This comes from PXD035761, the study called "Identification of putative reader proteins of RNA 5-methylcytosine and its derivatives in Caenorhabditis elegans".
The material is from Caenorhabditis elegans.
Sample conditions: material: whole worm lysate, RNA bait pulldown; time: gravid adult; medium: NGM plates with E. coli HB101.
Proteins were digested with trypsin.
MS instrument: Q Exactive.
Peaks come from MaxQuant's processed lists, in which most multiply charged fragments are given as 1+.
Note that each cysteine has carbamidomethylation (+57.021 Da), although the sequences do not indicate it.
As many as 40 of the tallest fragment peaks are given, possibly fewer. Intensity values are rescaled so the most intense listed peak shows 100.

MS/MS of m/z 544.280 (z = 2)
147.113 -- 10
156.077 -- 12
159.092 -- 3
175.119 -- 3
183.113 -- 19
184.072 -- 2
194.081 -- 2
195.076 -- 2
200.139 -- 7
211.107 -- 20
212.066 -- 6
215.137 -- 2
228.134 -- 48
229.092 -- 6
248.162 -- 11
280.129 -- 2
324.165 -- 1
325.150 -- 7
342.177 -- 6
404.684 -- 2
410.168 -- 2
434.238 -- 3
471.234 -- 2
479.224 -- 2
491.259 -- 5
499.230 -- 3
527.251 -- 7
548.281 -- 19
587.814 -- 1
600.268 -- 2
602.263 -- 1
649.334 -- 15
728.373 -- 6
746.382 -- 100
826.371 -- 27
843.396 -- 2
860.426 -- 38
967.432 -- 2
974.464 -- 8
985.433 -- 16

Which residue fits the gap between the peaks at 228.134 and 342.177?
A gap of 114.043 fits asparagine (N), residue mass 114.043.

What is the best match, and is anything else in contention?
#1 LNNPTGGWTK (0.99)

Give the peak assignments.
746.382: y7; 228.134: b2; 860.426: y8; 211.107: b2-17; 548.281: y5; 649.334: y6; 248.162: y2; 147.113: y1; 974.464: y9; 325.150: b3-17; 200.139: a2; 728.373: y7-18; 342.177: b3; 229.092: int. NN; 491.259: y4; 159.092: W immonium; 499.230: int. PTGGW; 434.238: y3; 843.396: y8-17; 479.224: y9-17^2; 324.165: b3-18

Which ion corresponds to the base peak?
You are looking at y7 at m/z 746.382, which corresponds to the last 7 residues (PTGGWTK), charge 1+.

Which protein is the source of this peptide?
Large ribosomal subunit protein uL30 (rpl-7, O01802), residues 209 to 218.

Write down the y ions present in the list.
y1, y2, y3, y4, y5, y6, y7, y8 and y9.

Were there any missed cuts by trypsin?
Count: 0.